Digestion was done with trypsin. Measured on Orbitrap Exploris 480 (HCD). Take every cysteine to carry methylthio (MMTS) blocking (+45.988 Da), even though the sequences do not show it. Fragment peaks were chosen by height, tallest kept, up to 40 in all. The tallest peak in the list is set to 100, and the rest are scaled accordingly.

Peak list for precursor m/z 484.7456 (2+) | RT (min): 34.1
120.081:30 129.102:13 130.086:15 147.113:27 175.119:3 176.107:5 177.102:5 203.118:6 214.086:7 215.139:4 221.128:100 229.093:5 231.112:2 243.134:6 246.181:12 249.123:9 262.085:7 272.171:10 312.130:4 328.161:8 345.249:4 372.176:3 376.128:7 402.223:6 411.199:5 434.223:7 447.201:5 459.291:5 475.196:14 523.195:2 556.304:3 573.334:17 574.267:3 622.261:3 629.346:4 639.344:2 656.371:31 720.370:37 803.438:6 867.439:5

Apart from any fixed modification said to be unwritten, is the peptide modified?
Yes, record oxidation on M3.

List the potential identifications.
TFM[Oxidation]NNVVK (high)

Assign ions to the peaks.
221.128	a_2
720.370	y_6
656.371	y_6-CH4SO
120.081	imm F
147.113	y_1
573.334	y_5
130.086	y_1-NH3
475.196	internal-M[Oxidation]NNV
129.102	y_1-H2O
246.181	y_2
249.123	b_2
328.161	internal-NNV
376.128	internal-M[Oxidation]NN
262.085	internal-M[Oxidation]N
434.223	y_7++
803.438	y_7-CH4SO
402.223	y_7-CH4SO++
867.439	y_7
229.093	internal-NN
459.291	y_4
345.249	y_3
556.304	y_5-NH3
523.195	internal-FM[Oxidation]NN
231.112	b_2-H2O

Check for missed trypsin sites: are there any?
It has none.

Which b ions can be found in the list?
b2.